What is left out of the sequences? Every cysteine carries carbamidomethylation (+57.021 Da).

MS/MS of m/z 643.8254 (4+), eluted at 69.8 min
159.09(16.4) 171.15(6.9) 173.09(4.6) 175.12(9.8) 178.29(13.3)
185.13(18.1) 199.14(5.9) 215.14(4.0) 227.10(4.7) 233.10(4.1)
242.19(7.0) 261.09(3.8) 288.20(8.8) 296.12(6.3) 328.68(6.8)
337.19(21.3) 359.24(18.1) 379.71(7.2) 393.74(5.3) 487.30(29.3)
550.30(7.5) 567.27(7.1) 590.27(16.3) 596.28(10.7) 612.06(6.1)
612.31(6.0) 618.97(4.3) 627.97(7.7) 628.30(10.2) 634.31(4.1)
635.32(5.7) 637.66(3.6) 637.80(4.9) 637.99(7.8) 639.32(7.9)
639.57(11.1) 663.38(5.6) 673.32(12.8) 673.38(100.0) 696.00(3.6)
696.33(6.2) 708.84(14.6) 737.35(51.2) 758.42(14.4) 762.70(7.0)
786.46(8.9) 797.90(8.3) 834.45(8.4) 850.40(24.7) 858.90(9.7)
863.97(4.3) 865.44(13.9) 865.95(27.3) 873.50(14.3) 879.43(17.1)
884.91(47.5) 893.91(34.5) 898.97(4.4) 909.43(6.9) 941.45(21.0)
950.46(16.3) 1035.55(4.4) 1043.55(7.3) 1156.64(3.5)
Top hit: DAGWHITVHAGEAAGPESIWQAIR, 90%
Monoisotopic mass: 2571.2619 Da | Precursor error: +4.1 ppm | Share of listed intensity explained: 67% | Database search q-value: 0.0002 | Protein match: Adenosine deaminase (add, Q8X661) | Order not fixed by the main ion series: D1-E12, P16-E17
Annotation: 175.12 (y1), 288.20 (y2), 359.24 (y3), 487.30 (y4), 673.38 (y5), 337.19 (y5^2), 786.46 (y6), 393.74 (y6^2), 873.50 (y7), 550.30 (y9^2), 637.80 (b12^2), 673.32 (b13^2), 708.84 (b14^2), 737.35 (b15^2), 850.40 (b17^2), 567.27 (b17^3), 893.91 (b18^2), 596.28 (b18^3), 950.46 (b19^2), 696.00 (b20^3), 328.68 (y5-NH3^2), 884.91 (b18-H2O^2), 941.45 (b19-H2O^2), 639.32 (precursor-H2O^4), 639.57 (precursor-NH3^4), 185.13 (internal AI), 215.14 (internal IT), 227.10 (internal PE), 159.09 (Imm-W), 696.33 (b20^3 iso1)

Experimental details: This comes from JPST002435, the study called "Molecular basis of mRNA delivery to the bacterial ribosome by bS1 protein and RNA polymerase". The origin of the sample is Escherichia coli. Sample details: fraction: peptide SEC fraction 8. Digest: trypsin. Which instrument and fragmentation? Orbitrap Fusion Lumos and HCD.